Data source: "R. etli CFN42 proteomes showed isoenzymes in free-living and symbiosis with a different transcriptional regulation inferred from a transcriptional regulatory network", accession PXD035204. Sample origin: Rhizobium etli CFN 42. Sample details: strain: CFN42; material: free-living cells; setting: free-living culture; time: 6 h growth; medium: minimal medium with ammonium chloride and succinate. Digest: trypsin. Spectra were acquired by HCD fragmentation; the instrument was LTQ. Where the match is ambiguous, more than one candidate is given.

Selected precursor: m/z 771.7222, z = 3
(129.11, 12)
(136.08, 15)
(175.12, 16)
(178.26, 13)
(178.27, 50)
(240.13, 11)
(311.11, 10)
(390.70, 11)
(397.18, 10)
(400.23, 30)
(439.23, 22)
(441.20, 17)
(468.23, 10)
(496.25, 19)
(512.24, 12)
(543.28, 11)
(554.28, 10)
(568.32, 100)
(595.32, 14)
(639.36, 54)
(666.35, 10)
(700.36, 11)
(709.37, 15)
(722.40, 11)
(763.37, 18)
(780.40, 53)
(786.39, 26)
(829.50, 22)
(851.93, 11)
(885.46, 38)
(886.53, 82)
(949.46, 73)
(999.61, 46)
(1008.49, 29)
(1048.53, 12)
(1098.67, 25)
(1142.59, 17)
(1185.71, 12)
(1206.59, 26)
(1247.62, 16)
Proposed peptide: NPANVVNAPMVGTVYM[Oxidation]APAPGAR, 0.98
Modifications: oxidation on M16
Elemental formula: C100H161N29O30S2
Mass error: +1.8 ppm
Share of listed intensity explained: 61%
Backbone bonds with an ion: 14 of 22
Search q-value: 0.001
Source protein: Biotin carboxyl carrier protein of acetyl-CoA carboxylase (accBch, Q2K925)
Species: Rhizobium etli
Order not shown by the fragments: N1-N4, P9-M10, G12-T13, P18-A19, P20-A22
Peak labels:
136.08,imm Y
175.12,y1+
240.13,internal APA
311.11,internal YM[Oxidation]
397.18,b4+
400.23,y4+
496.25,b5+
568.32,y6+
595.32,b6+
639.36,y7+
709.37,b7+
722.40,y8-CH4SO+
763.37,b8-NH3+
780.40,b8+
786.39,y8+
885.46,y9-CH4SO+
949.46,y9+
1008.49,b10+
1048.53,y10+
1142.59,y12-CH4SO+
1206.59,y12+
1247.62,b13-H2O+